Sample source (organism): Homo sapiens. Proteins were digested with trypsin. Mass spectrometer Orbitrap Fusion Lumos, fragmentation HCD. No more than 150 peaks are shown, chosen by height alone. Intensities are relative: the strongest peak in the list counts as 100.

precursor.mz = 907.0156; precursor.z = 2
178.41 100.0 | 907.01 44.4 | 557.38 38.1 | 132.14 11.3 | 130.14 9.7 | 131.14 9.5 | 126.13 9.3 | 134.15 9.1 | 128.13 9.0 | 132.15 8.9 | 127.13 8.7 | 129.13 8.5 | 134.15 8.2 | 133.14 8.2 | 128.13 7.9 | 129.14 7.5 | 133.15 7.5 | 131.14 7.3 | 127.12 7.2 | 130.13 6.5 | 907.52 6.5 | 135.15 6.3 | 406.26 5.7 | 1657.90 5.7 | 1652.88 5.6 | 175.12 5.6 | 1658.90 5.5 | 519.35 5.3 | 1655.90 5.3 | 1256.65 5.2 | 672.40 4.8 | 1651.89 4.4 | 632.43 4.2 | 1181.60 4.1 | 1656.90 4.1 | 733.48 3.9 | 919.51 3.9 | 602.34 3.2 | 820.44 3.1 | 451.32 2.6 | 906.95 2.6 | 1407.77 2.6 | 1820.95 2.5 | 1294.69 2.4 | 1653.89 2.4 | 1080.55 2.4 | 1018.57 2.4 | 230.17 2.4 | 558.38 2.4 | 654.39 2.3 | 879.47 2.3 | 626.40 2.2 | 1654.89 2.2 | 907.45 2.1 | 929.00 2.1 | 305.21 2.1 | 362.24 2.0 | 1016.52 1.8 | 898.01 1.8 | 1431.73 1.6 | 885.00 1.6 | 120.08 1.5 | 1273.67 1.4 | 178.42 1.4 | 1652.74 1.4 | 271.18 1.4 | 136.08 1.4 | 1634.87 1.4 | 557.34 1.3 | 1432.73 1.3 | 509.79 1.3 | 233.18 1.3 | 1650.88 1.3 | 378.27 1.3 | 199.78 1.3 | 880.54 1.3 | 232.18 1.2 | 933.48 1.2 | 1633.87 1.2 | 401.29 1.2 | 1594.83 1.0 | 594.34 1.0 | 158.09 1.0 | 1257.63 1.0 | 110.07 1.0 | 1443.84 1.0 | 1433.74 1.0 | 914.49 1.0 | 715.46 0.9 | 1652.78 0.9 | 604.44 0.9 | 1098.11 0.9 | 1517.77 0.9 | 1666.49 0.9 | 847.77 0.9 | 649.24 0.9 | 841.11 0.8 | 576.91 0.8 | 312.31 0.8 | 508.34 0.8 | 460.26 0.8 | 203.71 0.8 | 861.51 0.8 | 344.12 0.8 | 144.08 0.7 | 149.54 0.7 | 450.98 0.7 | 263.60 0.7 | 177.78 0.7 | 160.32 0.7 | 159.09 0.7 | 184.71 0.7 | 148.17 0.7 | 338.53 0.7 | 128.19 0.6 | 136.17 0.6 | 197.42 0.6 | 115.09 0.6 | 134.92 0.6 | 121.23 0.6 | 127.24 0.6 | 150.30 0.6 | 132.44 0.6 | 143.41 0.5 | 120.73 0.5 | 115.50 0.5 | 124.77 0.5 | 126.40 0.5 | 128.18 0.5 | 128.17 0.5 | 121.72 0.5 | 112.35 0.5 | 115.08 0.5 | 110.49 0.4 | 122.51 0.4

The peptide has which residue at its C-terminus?
Arginine, i.e. R.

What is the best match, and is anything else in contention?
[TMTpro]-TLLTFC[Carbamidomethyl]TN[Deamidated]GVLLR
Confidence: 99%

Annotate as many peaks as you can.
120.08 -> F immonium; 126.13 -> reporter; 127.12 -> reporter; 127.13 -> reporter; 128.13 -> reporter; 128.13 -> reporter; 129.13 -> reporter; 129.14 -> reporter; 130.13 -> reporter; 130.14 -> reporter; 131.14 -> reporter; 131.14 -> reporter; 132.14 -> reporter; 132.15 -> reporter; 133.14 -> reporter; 133.15 -> reporter; 134.15 -> reporter; 134.15 -> reporter; 135.15 -> reporter; 158.09 -> y1-NH3; 175.12 -> y1; 271.18 -> y2-NH3; 305.21 -> whole tag; 378.27 -> a1; 401.29 -> y3; 406.26 -> b1; 519.35 -> b2; 557.38 -> y5; 558.38 -> y5 13C; 604.44 -> a3; 632.43 -> b3; 672.40 -> y6; 715.46 -> b4-H2O; 733.48 -> b4; 880.54 -> b5; 898.01 -> parent-H2O^2; 907.01 -> parent^2; 907.52 -> parent^2 13C; 933.48 -> y8; 1080.55 -> y9; 1181.60 -> y10; 1256.65 -> b8; 1294.69 -> y11; 1407.77 -> y12

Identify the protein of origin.
3'-5' RNA helicase YTHDC2 (YTHDC2, Q9H6S0), residues 286 to 298.

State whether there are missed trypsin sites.
None.